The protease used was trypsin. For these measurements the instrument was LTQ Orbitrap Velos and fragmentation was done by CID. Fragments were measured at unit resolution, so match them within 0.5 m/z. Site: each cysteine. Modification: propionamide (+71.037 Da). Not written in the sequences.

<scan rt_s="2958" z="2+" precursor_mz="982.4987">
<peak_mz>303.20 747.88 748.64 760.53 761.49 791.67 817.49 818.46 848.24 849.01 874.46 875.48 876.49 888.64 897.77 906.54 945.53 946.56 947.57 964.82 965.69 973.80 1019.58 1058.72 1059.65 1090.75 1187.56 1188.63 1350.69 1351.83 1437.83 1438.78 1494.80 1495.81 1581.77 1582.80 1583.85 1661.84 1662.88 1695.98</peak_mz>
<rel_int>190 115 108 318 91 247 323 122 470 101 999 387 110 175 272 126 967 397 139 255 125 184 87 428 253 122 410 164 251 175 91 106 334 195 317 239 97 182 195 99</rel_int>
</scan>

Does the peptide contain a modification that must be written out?
Negative.

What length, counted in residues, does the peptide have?
A total of 20 residues.

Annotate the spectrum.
[(303.20, "y_2 +KR"), (760.53, "y_7"), (817.49, "y_8 +G"), (874.46, "y_9 +G"), (945.53, "y_10 +A"), (1058.72, "y_11 +I"), (1187.56, "y_12 +E"), (1350.69, "y_13 +Y"), (1437.83, "y_14 +S"), (1494.80, "y_15 +G"), (747.88, "y_15++"), (1581.77, "y_16 +S"), (791.67, "y_16++"), (848.24, "y_17++ +L"), (897.77, "y_18++ +V"), (906.54, "b_9"), (1019.58, "b_10 +I"), (1090.75, "b_11 +A"), (1661.84, "b_18"), (888.64, "y_18-H2O++ or b_9-H2O"), (973.80, "precursor-H2O++"), (761.49, "y_7 13C"), (818.46, "y_8 13C"), (875.48, "y_9 13C"), (946.56, "y_10 13C"), (1059.65, "y_11 13C"), (1188.63, "y_12 13C"), (1351.83, "y_13 13C"), (1495.81, "y_15 13C"), (1582.80, "y_16 13C"), (1662.88, "b_18 13C")]

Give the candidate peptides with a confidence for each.
GLVLSGSYEIAGGPMGGDKR
ID confidence: firm

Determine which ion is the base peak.
The signal at m/z 874.46 is annotated y_9: the last 9 residues (GGPMGGDKR), charge 1+.